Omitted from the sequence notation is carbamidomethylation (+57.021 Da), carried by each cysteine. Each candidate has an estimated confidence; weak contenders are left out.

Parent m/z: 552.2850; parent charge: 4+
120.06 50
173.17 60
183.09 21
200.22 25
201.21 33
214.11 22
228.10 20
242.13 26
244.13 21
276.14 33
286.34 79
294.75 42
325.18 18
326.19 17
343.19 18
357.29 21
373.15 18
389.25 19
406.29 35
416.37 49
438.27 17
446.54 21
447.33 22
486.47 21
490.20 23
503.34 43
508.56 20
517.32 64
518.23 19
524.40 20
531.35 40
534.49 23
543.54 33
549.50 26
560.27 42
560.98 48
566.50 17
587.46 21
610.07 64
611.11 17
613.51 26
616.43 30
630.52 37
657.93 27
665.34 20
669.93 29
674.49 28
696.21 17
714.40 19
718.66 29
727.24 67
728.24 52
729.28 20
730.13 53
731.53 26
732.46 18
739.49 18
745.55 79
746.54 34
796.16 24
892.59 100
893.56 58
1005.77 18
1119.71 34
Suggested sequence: IQM[Oxidation]QVDQEVNLFDVDLRK (prob. 99%)
Modified residues: oxidation on M3 | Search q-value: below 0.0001 | Protein: Transmembrane protein (TGME49_311230, A0A125YPQ0) | Organism: Toxoplasma gondii
Ion assignments: 120.06 imm F; 242.13 b(2); 389.25 b(3); 416.37 y(3); 503.34 y(8)++; 517.32 b(4); 518.23 b(4) iso1; 531.35 y(4); 560.27 y(9)++; 610.07 y(10)++; 616.43 b(5); 630.52 y(5); 657.93 b(11)++; 674.49 y(11)++; 714.40 b(6)-NH3; 731.53 b(12)++ or b(6); 745.55 y(6); 746.54 y(6) iso1; 796.16 y(13)++; 892.59 y(7); 893.56 y(7) iso1; 1005.77 y(8); 1119.71 y(9)

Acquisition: Organism of origin: Toxoplasma gondii. Digested with trypsin. Run on Orbitrap Eclipse. Expect fragment mass errors of up to 0.5 m/z.